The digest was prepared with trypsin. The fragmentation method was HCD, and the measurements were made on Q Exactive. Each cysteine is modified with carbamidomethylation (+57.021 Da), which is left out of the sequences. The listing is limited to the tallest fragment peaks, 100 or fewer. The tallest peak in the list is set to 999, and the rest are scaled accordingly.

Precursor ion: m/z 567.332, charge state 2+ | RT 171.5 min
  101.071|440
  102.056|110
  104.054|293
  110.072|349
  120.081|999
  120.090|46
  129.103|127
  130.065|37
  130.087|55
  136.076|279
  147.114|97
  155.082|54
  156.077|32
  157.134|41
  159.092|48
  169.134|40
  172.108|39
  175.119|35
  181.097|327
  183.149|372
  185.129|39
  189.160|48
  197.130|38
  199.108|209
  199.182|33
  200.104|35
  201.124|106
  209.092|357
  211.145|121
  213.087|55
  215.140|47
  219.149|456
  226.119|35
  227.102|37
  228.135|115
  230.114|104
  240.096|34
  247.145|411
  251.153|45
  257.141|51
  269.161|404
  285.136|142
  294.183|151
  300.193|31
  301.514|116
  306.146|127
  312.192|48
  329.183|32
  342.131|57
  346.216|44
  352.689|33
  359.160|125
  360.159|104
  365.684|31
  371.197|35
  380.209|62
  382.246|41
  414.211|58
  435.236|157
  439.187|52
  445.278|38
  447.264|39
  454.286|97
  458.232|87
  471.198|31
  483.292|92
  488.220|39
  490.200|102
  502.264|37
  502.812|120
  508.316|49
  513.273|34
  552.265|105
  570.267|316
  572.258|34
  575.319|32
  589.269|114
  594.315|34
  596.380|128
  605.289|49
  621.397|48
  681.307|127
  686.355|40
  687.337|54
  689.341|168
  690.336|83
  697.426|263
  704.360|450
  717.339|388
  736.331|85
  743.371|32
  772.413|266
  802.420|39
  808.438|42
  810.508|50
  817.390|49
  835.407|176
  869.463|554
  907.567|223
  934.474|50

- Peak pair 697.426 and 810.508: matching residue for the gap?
  The match is leucine or isoleucine (L/I): gap 113.082, residue mass 113.084.

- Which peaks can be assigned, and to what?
  y2 +HL (269.161) | y3 +I (382.246) | y4 +T (483.292) | y5 +L (596.380) | y6 +T (697.426) | y7 +L (810.508) | y8 +P (907.567) | y8++ (454.286) | y9++ +P (502.812) | b2 +EP (227.102) | y2-H2O (251.153) | y8-H2O++ (445.278) | b2-H2O (209.092) | b3-H2O (306.146) | a1 (102.056) | a2 (199.108) | internal PLT-H2O (294.183) | internal PLT (312.192) | H immonium (110.072)

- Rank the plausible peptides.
  EPPLTLTIHL
ID confidence: 0.99

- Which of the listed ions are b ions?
  b2.

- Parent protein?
  Interleukin enhancer-binding factor 3 homolog (ilf3, Q6NXA4, Danio rerio), residues 164 to 173 (shared; other genes: 2).